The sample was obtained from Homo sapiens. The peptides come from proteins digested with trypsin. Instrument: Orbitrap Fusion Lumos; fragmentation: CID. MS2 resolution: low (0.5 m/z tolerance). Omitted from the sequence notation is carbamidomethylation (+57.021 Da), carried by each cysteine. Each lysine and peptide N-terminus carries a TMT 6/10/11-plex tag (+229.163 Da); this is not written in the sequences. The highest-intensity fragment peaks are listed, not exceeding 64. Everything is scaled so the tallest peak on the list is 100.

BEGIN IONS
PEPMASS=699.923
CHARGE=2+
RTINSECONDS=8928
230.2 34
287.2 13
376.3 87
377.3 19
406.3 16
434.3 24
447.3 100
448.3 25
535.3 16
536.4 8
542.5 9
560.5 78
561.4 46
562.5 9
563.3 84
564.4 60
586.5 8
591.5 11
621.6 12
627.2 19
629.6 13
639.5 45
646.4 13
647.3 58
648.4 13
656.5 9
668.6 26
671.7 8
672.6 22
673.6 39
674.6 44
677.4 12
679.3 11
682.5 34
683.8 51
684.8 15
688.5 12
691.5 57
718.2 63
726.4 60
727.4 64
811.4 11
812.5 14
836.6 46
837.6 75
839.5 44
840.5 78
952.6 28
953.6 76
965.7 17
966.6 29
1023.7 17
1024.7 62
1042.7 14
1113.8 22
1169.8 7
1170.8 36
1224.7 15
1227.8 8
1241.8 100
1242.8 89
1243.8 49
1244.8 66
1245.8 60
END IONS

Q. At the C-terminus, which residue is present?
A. K, that is, lysine.

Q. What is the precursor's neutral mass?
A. Result 1397.831 Da; calc: (m/z − 1.00728) × 2.

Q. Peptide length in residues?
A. Number of residues: 8.

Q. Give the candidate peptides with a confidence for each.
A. GFEYILAK
Match confidence: very high, 99%

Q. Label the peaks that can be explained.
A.
- 287.2: b1
- 376.3: y1
- 377.3: y1 isotope
- 406.3: a2
- 434.3: b2
- 447.3: y2
- 448.3: y2 isotope
- 535.3: a3
- 542.5: y3-H2O
- 560.5: y3
- 563.3: b3
- 656.5: y4-NH3
- 673.6: y4
- 726.4: b4
- 836.6: y5
- 839.5: b5
- 952.6: b6
- 965.7: y6
- 1023.7: b7

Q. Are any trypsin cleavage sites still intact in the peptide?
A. No missed cleavages.